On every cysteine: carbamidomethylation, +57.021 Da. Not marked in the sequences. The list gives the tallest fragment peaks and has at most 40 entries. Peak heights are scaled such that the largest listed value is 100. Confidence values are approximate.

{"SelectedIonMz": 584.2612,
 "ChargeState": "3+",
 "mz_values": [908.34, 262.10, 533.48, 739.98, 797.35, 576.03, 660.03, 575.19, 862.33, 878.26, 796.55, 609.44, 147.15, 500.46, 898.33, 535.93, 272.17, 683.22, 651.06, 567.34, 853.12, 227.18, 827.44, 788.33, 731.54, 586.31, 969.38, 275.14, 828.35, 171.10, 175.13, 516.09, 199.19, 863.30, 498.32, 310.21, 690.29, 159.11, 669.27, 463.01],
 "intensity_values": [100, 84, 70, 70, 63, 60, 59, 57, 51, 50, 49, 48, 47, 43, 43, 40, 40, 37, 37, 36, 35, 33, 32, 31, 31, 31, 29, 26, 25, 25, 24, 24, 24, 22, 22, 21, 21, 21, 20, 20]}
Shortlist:
#1 GTNCTFAHSQEELEK (0.99)
PTMs: only the fixed ones; Molecular formula: C72H111N21O28S; Explained intensity: 30%; Cleavages seen: 8 of 14; Taxon: Homo sapiens; Precursor neutral mass: 1749.762 Da; Order not fixed by the main ion series: G1-T2, S9-E14
Peak identities:
147.15 → y(1)
862.33 → y(7)
500.46 → y(8)(2+)
535.93 → y(9)(2+)
609.44 → y(10)(2+)
660.03 → y(11)(2+)
739.98 → y(12)(2+)
797.35 → y(13)(2+)
159.11 → b(2)
516.09 → b(5)-H2O
863.30 → y(7) isotope

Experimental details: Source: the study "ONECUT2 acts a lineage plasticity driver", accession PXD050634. Taxonomy: Homo sapiens. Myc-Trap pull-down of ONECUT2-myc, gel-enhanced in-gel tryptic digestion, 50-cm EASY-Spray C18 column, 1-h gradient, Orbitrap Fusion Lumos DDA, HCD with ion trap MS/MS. The sample: treatment: Myc-Trap pull-down (bait ONECUT2-myc); extract: Myc-Trap immunoprecipitate, in-gel tryptic digest. The proteins were cleaved with trypsin. These spectra were measured on Orbitrap Fusion Lumos. Fragment tolerance: 0.5 m/z.